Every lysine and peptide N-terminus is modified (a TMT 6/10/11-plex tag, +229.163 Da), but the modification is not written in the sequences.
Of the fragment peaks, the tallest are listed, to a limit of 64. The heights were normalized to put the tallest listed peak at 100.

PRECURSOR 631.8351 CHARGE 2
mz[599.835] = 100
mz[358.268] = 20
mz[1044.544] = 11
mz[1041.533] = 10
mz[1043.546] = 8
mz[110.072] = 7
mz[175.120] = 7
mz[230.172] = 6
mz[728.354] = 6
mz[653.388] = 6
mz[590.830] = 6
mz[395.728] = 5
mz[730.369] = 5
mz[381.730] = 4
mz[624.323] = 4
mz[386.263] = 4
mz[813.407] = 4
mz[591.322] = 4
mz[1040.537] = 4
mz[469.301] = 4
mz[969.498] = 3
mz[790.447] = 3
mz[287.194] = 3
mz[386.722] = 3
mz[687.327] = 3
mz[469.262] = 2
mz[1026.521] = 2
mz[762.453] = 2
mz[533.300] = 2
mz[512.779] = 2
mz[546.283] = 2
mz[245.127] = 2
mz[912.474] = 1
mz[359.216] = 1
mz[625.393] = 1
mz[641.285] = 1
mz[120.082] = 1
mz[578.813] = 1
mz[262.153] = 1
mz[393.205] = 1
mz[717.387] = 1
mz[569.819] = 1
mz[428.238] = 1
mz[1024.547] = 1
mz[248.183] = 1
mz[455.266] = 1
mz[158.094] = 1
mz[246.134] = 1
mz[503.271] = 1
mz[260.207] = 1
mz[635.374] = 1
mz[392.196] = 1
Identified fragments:
- y1 +R, 175.120
- y2 +S, 262.153
- y4 +HF, 546.283
- y6 +PS, 730.369
- b1 +G, 287.194
- b2 +V, 386.263
- b3 +M(ox), 533.300
- b5 +PS, 717.387
- y1-NH3, 158.094
- y2-NH3, 245.127
- y3-NH3, 392.196
- y7-CH4SO, 813.407
- y8-CH4SO, 912.474
- b3-CH4SO, 469.301
- b5-CH4SO, 653.388
- b6-CH4SO, 790.447
- b8-CH4SO, 1024.547
- a2, 358.268
- prec-CH4SO++, 599.835
- imm. H, 110.072
- imm. F, 120.082
- whole tag, 230.172
Sequence: GVM(ox)PSHFSR (probable)
Cleavages seen: 6 of 8
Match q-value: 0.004
Protein: Small ribosomal subunit protein eS19 (RPS19, P39019)
Location: 86-94
Taxon: Homo sapiens
Neutral mass: 1261.656 Da
Cleavage: one end was not made by the enzyme

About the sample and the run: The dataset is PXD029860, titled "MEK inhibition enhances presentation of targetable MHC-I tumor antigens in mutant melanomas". Organism: Homo sapiens. The sample: strain: SK-MEL-28; material: melanoma cells. Cleaved with trypsin. Fragmentation was carried out by HCD, with Orbitrap Exploris 480 as the instrument.